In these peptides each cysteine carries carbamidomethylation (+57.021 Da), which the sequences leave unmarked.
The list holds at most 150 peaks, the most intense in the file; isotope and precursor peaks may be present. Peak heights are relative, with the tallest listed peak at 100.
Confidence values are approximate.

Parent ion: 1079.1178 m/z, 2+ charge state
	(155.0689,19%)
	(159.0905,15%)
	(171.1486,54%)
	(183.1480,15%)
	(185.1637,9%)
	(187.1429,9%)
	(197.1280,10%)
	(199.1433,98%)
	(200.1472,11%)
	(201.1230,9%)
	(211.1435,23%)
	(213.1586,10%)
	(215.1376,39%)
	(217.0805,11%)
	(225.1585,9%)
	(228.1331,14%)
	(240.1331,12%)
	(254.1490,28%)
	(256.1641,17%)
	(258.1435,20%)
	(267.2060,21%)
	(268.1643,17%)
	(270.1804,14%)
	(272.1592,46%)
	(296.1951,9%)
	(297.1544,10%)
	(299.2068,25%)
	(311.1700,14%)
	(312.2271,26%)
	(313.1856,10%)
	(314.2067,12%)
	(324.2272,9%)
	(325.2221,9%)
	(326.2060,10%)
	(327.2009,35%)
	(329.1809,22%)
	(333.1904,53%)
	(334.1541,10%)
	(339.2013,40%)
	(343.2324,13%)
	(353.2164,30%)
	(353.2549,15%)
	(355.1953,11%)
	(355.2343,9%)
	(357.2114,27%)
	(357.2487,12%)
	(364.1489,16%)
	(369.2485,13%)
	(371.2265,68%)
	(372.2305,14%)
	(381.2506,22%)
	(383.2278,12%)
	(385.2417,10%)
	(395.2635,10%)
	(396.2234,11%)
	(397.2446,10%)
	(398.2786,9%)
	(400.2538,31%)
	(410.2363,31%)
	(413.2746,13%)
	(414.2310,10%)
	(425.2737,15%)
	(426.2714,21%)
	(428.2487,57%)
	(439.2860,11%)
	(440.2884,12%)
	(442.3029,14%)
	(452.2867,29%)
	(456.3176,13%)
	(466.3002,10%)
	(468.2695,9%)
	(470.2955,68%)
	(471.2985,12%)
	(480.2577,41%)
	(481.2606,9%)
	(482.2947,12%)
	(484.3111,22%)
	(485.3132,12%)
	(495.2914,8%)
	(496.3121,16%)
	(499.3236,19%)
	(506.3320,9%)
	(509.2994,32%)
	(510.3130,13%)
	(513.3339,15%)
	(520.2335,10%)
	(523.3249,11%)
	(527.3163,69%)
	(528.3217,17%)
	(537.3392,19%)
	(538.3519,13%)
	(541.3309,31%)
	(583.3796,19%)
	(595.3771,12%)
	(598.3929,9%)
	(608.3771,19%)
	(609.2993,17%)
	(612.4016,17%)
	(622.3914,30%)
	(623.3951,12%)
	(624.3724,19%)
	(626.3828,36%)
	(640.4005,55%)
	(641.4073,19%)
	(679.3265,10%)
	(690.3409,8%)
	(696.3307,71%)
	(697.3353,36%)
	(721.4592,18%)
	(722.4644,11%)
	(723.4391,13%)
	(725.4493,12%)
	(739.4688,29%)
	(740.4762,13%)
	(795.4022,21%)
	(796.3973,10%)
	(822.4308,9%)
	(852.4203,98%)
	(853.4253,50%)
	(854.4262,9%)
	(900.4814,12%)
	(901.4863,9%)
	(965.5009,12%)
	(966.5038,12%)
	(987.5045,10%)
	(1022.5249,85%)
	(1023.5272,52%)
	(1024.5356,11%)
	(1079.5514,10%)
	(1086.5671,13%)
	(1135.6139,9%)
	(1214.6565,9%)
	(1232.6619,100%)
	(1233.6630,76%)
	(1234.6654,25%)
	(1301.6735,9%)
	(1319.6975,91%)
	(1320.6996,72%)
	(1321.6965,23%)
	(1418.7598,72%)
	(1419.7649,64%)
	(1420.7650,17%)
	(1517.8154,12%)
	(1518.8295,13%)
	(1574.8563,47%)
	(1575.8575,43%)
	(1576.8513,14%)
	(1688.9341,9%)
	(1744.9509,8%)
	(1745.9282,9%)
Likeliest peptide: VVITGLGVVSPIGIGVSEFWK
Match confidence: secure, 99%
Modified residues: none
Formula: C103H165N23O27
Calculated monoisotopic mass: 2156.2245 Da
Precursor error: -1.6 ppm
Matched intensity: 69%
Bond coverage: 18 of 20
Protein: 3-oxoacyl-[acyl-carrier-protein] synthase 2 (fabF, A0A0K2GCE9)
Location: 5-25
Precursor neutral mass: 2156.221 Da
Marked peaks: immonium W at 159.0905, a2 at 171.1486, int PI-CO at 183.1480, int VI-CO at 185.1637, int IT-CO at 187.1429, int IT-H2O at 197.1280, b2 at 199.1433, b2+i at 200.1472, int PI at 211.1435, int VI at 213.1586, int IT at 215.1376, int SE at 217.0805, int GLG at 228.1331, int ITG-H2O at 254.1490, int GVV at 256.1641, int PIG at 268.1643, int LGV at 270.1804, int ITG at 272.1592, int VIT-H2O at 296.1951, b3 at 312.2271, int VIT at 314.2067, int GLGV at 327.2009, int TGLG at 329.1809, y2 at 333.1904, int FW at 334.1541, int SPIG at 355.1953, int IGVS at 357.2114, int SEF at 364.1489, int LGVV at 369.2485, int VITG at 371.2265, int VITG+i at 372.2305, int PIGI at 381.2506, int VVSP at 383.2278, int ITGL at 385.2417, b4-H2O at 395.2635, int VSPI at 397.2446, b4 at 413.2746, a5 at 442.3029, b5-H2O at 452.2867, b5 at 470.2955, b5+i at 471.2985, y3 at 480.2577, y3+i at 481.2606, int PIGIGV at 537.3392, b6 at 583.3796, y4 at 609.2993, a7 at 612.4016, b7-H2O at 622.3914, b7-H2O+i at 623.3951, b7 at 640.4005, b7+i at 641.4073, y5 at 696.3307, y5+i at 697.3353, b8-H2O at 721.4592, b8-H2O+i at 722.4644, b8 at 739.4688, b8+i at 740.4762, y6 at 795.4022, y7 at 852.4203, y7+i at 853.4253, y7+2i at 854.4262, y8 at 965.5009, y8+i at 966.5038, y9 at 1022.5249, y9+i at 1023.5272, y9+2i at 1024.5356, y10 at 1135.6139, y11-H2O at 1214.6565, y11 at 1232.6619, y11+i at 1233.6630, y11+2i at 1234.6654, y12-H2O at 1301.6735, y12 at 1319.6975, y12+i at 1320.6996, y12+2i at 1321.6965, y13 at 1418.7598, y13+i at 1419.7649, y13+2i at 1420.7650, y15 at 1574.8563, y15+i at 1575.8575, y15+2i at 1576.8513, y17 at 1744.9509

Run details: The sample was obtained from Nitrospira moscoviensis. Sample details: run type: fraction series; strain: M-1; genome: NZ_CP011801.1; material: cells; medium: NOB mineral salts medium with nitrite; setting: membrane bioreactor, steady state; extract: soluble protein fraction, high pH reversed-phase fractionated; fraction: high pH fraction 8. The digest was prepared with trypsin. Acquired on Q Exactive.